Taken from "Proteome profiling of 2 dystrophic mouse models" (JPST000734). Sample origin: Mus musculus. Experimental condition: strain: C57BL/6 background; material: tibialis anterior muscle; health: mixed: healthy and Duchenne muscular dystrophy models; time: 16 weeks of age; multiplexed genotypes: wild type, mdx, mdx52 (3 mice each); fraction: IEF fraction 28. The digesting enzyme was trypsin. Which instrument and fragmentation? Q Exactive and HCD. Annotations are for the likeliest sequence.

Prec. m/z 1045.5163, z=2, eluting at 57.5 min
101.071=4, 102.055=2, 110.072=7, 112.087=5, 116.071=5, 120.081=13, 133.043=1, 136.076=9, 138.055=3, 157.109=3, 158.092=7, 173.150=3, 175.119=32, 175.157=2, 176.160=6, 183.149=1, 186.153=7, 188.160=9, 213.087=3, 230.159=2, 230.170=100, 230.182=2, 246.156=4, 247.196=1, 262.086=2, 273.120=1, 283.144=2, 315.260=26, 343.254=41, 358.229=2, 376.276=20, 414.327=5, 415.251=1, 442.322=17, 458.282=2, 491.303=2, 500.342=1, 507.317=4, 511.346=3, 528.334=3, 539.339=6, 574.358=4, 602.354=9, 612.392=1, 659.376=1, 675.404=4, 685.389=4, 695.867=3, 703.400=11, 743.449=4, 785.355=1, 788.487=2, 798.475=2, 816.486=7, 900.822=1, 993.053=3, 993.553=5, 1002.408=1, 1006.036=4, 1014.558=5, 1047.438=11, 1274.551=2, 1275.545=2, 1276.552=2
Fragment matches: 101.071 imm. Q, 112.087 imm. R-NH3, 120.081 imm. F, 133.043 imm. C(cam), 136.076 imm. Y, 157.109 y1-H2O, 158.092 y1-NH3, 175.119 y1, 230.170 whole tag, 262.086 internal C(cam)T, 273.120 y2-NH3, 315.260 a1, 343.254 b1, 414.327 a2, 442.322 b2, 574.358 a3, 602.354 b3, 675.404 a4, 685.389 b4-H2O, 703.400 b4, 785.355 y6, 788.487 a5, 798.475 b5-H2O, 816.486 b5, 1274.551 y10, 1275.545 y10 M+1, 1276.552 y10 M+2
Candidate sequences:
* (tmt)-LVC(cam)TILDTC(cam)GQYFDR - 0.99
Molecular formula: C88[13C]4H145N22[15N]O28S2
Matched intensity: 69%
Protein's organism: Mus musculus
Precursor neutral mass: 2089.018 Da